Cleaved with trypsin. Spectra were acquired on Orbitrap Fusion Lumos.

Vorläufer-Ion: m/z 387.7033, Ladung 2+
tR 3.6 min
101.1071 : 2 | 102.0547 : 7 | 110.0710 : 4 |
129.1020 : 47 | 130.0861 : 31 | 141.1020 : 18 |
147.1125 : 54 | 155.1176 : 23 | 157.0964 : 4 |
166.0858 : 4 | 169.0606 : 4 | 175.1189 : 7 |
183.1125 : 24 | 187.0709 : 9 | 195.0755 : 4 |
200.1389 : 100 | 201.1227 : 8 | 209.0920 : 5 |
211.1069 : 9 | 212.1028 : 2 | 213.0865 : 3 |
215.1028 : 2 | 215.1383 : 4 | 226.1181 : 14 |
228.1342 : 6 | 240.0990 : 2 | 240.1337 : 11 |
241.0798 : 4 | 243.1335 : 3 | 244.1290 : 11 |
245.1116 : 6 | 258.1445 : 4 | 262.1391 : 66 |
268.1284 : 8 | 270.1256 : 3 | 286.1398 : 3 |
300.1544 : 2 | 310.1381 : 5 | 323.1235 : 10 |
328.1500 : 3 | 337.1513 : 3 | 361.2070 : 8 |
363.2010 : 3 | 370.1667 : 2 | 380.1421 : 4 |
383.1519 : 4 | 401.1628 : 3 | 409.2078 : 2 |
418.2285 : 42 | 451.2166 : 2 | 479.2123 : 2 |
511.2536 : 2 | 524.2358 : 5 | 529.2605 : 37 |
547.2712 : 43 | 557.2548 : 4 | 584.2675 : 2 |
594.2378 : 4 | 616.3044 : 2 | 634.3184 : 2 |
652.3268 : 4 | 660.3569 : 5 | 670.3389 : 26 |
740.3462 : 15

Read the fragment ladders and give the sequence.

For precursor m/z 387.7033 and charge 2+: neutral mass 773.392 Da.

y series read C-terminus first; origin at water plus a proton (19.018):
y1 147.1125: +128.0947 = K
y2 262.1391: +115.0266 = D
y3 361.2070: +99.0679 = V
y4 418.2285: +57.0215 = G
y5 547.2712: +129.0427 = E
y6 660.3569: +113.0857 = L/I
Intact peptide (MH+) less the final y ion: 114.04 = N

NIEGVDK is the matched peptide, and its calculated mass is 773.392 Da. The ladders do not distinguish L from I.

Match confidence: confident
Marked peaks: 200.1389 = a2, 262.1391 = y2, 147.1125 = y1, 129.1020 = y1-H2O, 547.2712 = y5, 418.2285 = y4, 529.2605 = y5-H2O, 130.0861 = y1-NH3, 244.1290 = y2-H2O, 187.0709 = int(EG), 211.1069 = b2-NH3, 268.1284 = int(EGV-H2O), 361.2070 = y3, 102.0547 = Imm-E, 245.1116 = y2-NH3, 228.1342 = b2, 660.3569 = y6, 169.0606 = int(EG-H2O), 215.1383 = int(IE-CO), 157.0964 = int(GV), 286.1398 = int(EGV), 401.1628 = int(EGVD), 243.1335 = int(IE), 300.1544 = int(IEG), 215.1028 = int(VD), 101.1071 = Imm-K